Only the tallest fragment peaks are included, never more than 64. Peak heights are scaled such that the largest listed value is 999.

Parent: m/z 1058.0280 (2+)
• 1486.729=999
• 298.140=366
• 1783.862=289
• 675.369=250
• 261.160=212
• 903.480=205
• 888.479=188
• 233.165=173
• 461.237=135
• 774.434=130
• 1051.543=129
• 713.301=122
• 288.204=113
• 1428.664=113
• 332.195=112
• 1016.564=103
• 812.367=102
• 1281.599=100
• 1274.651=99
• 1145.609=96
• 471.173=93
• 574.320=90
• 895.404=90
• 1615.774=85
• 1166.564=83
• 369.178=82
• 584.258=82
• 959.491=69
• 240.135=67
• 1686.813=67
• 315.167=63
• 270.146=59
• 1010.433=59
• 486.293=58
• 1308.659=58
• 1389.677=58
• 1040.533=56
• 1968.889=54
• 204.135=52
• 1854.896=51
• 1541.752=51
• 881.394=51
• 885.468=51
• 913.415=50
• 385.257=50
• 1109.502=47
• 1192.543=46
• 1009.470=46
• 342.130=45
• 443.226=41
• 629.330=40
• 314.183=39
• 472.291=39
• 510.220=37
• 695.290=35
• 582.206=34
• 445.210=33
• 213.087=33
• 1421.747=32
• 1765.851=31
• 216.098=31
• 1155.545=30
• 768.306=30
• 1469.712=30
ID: FLAPAEPDEEIEVTIEQGK - near certain
Calculated mass: 2114.0419 Da
Error: -0.2 ppm
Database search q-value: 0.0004
Species: Saccharomyces cerevisiae
Precursor neutral mass: 2114.041 Da
Specificity: one end was not made by the enzyme
Order taken from the database: F1-L2, G18-K19
Matched peaks: 204.135 is y(2), 461.237 is y(4), 574.320 is y(5), 675.369 is y(6), 774.434 is y(7), 903.480 is y(8), 1016.564 is y(9), 1145.609 is y(10), 1274.651 is y(11), 1389.677 is y(12), 1486.729 is y(13), 1615.774 is y(14), 1686.813 is y(15), 1854.896 is y(17), 261.160 is b(2), 332.195 is b(3), 629.330 is b(6), 1541.752 is b(14), 1783.862 is b(16), 315.167 is y(3)-17, 443.226 is y(4)-18, 885.468 is y(8)-18, 1469.712 is y(13)-17, 314.183 is b(3)-18, 1765.851 is b(16)-18, 233.165 is a(2), 213.087 is PD internal, 240.135 is APA internal, 298.140 is PAE internal, 342.130 is EPD internal, 369.178 is APAE internal, 471.173 is EPDE internal, 510.220 is PAEPD internal, 584.258 is PDEEI internal, 713.301 is PDEEIE internal

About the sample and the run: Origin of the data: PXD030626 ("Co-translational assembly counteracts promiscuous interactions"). The origin of the sample is Saccharomyces cerevisiae. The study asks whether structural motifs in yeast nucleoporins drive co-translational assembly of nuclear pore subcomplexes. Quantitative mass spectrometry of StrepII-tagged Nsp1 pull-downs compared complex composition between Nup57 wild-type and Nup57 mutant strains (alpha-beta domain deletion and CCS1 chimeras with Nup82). Proteins were cut into peptides with trypsin. The mass spectrometer used for acquisition was Orbitrap Fusion Lumos. These are deconvoluted peaks, so an ion of higher charge, the precursor included, can appear at its 1+ m/z.